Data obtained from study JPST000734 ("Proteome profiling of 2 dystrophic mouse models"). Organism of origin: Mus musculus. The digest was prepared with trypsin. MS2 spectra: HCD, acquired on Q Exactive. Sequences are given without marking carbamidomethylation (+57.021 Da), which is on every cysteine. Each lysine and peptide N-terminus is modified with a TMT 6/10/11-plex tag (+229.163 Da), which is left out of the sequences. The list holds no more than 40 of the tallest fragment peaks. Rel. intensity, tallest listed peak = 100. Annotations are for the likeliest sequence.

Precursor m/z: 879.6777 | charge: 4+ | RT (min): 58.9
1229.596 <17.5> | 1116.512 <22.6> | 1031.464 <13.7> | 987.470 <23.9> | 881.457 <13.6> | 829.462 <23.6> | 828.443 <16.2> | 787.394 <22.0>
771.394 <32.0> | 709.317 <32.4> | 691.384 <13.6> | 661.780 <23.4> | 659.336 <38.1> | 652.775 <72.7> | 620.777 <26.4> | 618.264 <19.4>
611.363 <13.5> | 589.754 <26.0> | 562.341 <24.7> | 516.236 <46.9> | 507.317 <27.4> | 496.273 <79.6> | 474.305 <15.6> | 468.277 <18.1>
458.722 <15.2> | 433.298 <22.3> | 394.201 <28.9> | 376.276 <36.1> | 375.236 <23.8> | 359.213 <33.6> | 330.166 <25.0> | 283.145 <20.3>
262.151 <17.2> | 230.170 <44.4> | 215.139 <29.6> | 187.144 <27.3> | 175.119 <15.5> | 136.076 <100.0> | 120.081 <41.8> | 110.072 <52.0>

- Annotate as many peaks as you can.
  immonium H = 110.07, immonium F = 120.08, immonium Y = 136.08, y1 = 175.12, internal-LT-28 = 187.14, internal-LT = 215.14, tag ion = 230.17, y2 = 262.15, internal-TLD = 330.17, b1 = 359.21, y3 = 375.24, b4^2+ = 394.20, b5^2+ = 458.72, a2 = 468.28, y4 = 474.31, b2 = 496.27, b6^2+ = 516.24, b7^2+ = 589.75, y5 = 611.36, b8^2+ = 618.26, b9-18^2+ = 652.78, b3 = 659.34, b9^2+ = 661.78, b10-18^2+ = 709.32, y6 = 771.39, b4 = 787.39, y8 = 987.47, b6 = 1031.46, y9 = 1116.51, y10 = 1229.60

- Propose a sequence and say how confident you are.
  EHYQEDM(ox)GSLFYLTLDVLETDCHVLSR
Confidence: 99%

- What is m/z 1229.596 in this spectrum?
  Peak at m/z 1229.596, assigned y10: the last 10 residues (LETDCHVLSR), charge 1+.

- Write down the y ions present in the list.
  y1, y2, y3, y4, y5, y6, y8, y9 and y10.

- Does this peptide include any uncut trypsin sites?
  No.